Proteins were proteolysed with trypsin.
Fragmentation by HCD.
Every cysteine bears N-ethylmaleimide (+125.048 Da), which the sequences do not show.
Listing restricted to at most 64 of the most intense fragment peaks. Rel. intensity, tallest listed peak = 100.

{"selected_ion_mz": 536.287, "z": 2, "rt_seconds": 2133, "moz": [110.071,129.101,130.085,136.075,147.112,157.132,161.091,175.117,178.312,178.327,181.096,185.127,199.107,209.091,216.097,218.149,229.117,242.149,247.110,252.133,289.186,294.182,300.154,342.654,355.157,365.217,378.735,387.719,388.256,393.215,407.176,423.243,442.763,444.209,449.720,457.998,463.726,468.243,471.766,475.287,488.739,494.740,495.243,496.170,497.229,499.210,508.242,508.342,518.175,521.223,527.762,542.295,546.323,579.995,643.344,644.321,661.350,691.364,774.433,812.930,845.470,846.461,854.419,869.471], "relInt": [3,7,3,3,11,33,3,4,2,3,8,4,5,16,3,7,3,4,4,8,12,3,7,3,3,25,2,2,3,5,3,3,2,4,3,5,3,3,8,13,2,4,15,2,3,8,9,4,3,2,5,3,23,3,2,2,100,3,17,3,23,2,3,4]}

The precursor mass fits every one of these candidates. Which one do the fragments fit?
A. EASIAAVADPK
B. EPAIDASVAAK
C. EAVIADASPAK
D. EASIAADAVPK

B. b and y ions matched in the spectrum: 2 for A, 13 for B, 5 for C and 2 for D.

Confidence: almost certain, 99%
Assignments:
m/z 147.112: y1
m/z 218.149: y2
m/z 289.186: y3
m/z 388.256: y4
m/z 475.287: y5
m/z 546.323: y6
m/z 661.350: y7
m/z 774.433: y8
m/z 387.719: y8++
m/z 845.470: y9
m/z 423.243: y9++
m/z 471.766: y10++
m/z 854.419: b9
m/z 129.101: y1-H2O
m/z 130.085: y1-NH3
m/z 643.344: y7-H2O
m/z 644.321: y7-NH3
m/z 209.091: b2-H2O
m/z 393.215: b4-H2O
m/z 508.242: b5-H2O
m/z 199.107: a2
m/z 157.132: int. AI-CO
m/z 185.127: int. AI
m/z 229.117: int. ID
m/z 242.149: int. VAA
m/z 300.154: int. AID
m/z 468.243: int. PAIDA